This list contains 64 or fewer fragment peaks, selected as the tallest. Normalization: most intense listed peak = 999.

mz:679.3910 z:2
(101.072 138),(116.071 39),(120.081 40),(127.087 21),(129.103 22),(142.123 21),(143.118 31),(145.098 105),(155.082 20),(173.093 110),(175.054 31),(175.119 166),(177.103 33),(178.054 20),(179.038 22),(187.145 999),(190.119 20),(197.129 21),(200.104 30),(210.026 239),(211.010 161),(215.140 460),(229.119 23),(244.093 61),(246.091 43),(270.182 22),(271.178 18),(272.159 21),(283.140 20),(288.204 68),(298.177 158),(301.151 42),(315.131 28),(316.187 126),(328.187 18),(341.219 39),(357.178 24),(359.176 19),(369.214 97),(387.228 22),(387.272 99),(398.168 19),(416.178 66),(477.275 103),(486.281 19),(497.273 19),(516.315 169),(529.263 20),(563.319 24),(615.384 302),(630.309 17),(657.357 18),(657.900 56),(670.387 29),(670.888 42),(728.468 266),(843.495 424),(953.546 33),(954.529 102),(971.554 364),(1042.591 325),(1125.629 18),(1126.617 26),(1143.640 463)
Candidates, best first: {"TLTAQDIVEVIR": 0.99}
Modifications: none | Precursor error: +4.5 ppm | Explained intensity: 86% | Cleavages seen: 10 of 11 | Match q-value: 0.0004 | Organism: Candidatus Nitrospira | Observed mass: 1356.767 Da | Residues the ladder does not order: T1-L2
Fragment annotation:
- 187.145: a2
- 1143.640: y10
- 215.140: b2
- 843.495: y7
- 971.554: y8
- 1042.591: y9
- 615.384: y5
- 728.468: y6
- 516.315: y4
- 175.119: y1
- 298.177: b3-H2O
- 101.072: immonium Q
- 316.187: b3
- 173.093: int. TA
- 145.098: int. TA-CO
- 477.275: y8-H2O²⁺
- 954.529: y8-NH3
- 387.272: y3
- 369.214: b4-H2O
- 288.204: y2
- 416.178: int. TAQD
- 244.093: int. QD
- 301.151: int. TAQ
- 670.888: parent-H2O²⁺ iso1
- 953.546: y8-H2O
- 200.104: int. AQ
- 670.387: parent-H2O²⁺
- 315.131: int. AQD
- 1126.617: y10-NH3
- 357.178: int. QDI
- 563.319: y10-H2O²⁺
- 229.119: int. DI
- 387.228: b4
- 197.129: b2-H2O
- 155.082: int. TA-H2O
- 283.140: int. TAQ-H2O
- 486.281: y8²⁺
- 497.273: b5-H2O
- 328.187: int. DIV
- 271.178: y2-NH3
- 1125.629: y10-H2O
- 630.309: b6

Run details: Source organism: Candidatus Nitrospira inopinata. The digestion used trypsin. These are HCD spectra acquired on Q Exactive HF.